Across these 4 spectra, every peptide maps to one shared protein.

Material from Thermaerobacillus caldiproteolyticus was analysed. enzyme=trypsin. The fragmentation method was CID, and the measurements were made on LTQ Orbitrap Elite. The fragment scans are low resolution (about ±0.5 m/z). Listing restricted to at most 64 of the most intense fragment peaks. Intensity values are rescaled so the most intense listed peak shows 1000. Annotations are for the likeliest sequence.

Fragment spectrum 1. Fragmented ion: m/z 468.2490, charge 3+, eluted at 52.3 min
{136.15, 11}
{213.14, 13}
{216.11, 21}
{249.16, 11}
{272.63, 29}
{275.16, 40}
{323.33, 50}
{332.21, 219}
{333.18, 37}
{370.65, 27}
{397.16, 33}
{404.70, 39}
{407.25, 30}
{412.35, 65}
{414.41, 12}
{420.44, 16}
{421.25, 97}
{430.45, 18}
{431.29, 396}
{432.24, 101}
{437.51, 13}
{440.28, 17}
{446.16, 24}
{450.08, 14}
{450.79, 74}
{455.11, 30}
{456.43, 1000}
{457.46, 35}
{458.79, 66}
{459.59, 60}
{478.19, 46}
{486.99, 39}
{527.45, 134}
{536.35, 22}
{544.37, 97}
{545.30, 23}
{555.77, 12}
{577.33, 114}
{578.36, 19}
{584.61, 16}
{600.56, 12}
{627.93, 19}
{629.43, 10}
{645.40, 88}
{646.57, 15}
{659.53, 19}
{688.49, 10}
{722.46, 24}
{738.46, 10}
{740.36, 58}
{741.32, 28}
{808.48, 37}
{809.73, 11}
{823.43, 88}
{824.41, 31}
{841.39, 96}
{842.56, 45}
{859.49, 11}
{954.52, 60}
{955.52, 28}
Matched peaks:
* 275.16 = y2 +QK
* 332.21 = y3 +G
* 431.29 = y4 +V
* 216.11 = y4++
* 544.37 = y5 +I
* 645.40 = y6 +T
* 323.33 = y6++
* 808.48 = y7 +Y
* 404.70 = y7++
* 486.99 = b9++
* 536.35 = b10++ +V
* 577.33 = b6-H2O
* 740.36 = b7-H2O
* 370.65 = b7-H2O++
* 841.39 = b8-H2O
* 421.25 = b8-H2O++
* 954.52 = b9-H2O
* 527.45 = b10-H2O++
* 432.24 = y4 M+1
* 545.30 = y5 M+1
* 578.36 = b6-H2O M+1
* 646.57 = y6 M+1
* 741.32 = b7-H2O M+1
* 842.56 = b8-H2O M+1
* 955.52 = b9-H2O M+1
Potential peptides:
- EGSHAIYTIVGQK, very strong

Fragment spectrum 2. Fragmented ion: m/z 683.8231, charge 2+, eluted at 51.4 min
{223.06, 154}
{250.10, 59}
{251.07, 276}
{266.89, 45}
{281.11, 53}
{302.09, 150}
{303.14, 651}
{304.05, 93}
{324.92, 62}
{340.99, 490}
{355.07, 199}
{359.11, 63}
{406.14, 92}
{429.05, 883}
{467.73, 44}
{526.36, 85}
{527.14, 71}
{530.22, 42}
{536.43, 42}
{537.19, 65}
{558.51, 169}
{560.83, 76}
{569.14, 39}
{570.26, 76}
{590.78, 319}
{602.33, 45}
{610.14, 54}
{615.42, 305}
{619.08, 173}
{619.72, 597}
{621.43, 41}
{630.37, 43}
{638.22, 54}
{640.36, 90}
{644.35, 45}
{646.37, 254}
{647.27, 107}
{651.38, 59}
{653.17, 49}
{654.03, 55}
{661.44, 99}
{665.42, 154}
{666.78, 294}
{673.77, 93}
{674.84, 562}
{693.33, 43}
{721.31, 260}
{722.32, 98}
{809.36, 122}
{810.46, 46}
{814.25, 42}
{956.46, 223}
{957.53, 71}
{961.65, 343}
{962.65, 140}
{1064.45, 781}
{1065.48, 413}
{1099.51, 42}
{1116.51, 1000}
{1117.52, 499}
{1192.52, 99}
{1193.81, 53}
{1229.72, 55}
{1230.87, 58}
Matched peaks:
* 303.14 = y2 +KR
* 646.37 = y5 +PMD
* 809.36 = y6 +Y
* 956.46 = y7 +F
* 1116.51 = y8 +C(+57.02)
* 1229.72 = y9 +I
* 615.42 = y9++
* 251.07 = b2 +HI
* 721.31 = b5 +C(+57.02)FY
* 1064.45 = b8 +PMD
* 1192.52 = b9 +K
* 1099.51 = y8-NH3
* 223.06 = a2
* 530.22 = a4
* 693.33 = a5
* 674.84 = precursor-H2O++
* 647.27 = y5 M+1
* 722.32 = b5 M+1
* 810.46 = y6 M+1
* 957.53 = y7 M+1
* 1065.48 = b8 M+1
* 1117.52 = y8 M+1
Potential peptides:
- HIC(+57.02)FYPMDKR, very strong

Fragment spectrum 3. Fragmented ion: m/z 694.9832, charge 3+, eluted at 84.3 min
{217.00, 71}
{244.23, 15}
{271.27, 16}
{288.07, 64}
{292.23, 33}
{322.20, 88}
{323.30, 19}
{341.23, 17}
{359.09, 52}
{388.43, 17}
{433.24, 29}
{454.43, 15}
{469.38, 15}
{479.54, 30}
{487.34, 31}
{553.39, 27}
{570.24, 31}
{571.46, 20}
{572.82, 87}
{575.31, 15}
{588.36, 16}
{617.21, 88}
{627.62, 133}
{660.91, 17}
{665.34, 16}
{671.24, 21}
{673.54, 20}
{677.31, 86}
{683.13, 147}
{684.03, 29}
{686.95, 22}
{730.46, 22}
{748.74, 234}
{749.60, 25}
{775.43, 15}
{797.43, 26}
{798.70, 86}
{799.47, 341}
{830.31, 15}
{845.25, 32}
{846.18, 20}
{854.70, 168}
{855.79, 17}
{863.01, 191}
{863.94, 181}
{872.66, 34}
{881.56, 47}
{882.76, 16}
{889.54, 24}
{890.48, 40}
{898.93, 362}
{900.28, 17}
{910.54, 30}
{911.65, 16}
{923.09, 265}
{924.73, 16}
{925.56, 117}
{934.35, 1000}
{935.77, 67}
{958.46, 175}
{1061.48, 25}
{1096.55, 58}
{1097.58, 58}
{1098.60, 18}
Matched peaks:
* 322.20 = y2 +FR
* 627.62 = y9++
* 748.74 = y11++ +LE
* 798.70 = y12++ +T
* 863.01 = y13++ +Q
* 934.35 = y15++ +AA
* 217.00 = b2 +SE
* 288.07 = b3 +A
* 359.09 = b4 +A
* 487.34 = b5 +Q
* 881.56 = b15++
* 889.54 = y14-H2O++
* 570.24 = b6-H2O
Potential peptides:
- SEAAQTLEGWYC(+57.02)LHDFR, very strong

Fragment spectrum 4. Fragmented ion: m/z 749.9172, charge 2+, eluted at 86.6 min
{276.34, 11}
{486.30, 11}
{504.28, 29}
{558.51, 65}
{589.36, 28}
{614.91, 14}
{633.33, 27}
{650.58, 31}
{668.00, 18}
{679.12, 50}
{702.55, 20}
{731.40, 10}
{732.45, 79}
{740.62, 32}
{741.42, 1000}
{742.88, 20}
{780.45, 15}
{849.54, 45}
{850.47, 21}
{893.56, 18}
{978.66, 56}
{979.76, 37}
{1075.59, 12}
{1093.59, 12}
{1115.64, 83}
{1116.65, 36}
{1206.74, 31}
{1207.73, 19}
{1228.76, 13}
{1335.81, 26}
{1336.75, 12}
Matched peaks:
* 589.36 = y5
* 849.54 = y7 +FL
* 978.66 = y8 +E
* 1115.64 = y9 +H
* 558.51 = y9++
* 650.58 = y11++ +AI
* 504.28 = b5-NH3
* 633.33 = b6-NH3
* 780.45 = b7-NH3
* 1093.59 = b10-NH3
* 1206.74 = b11-NH3
* 1335.81 = b12-NH3
* 850.47 = y7 M+1
* 979.76 = y8 M+1
* 1116.65 = y9 M+1
* 1207.73 = b11-NH3 M+1
* 1336.75 = b12-NH3 M+1
Potential peptides:
- QAAIHEFLSLIEK, very strong

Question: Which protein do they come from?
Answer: Coproheme decarboxylase (chdC, A0A7W0BZF9).

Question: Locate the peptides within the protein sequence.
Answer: SEAAQTLEGWYCLHDFR (2-18), QAAIHEFLSLIEK (34-46), EGSHAIYTIVGQK (55-67), HICFYPMDKR (140-149).

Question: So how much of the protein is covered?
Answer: They cover 53 of 248 residues (21%).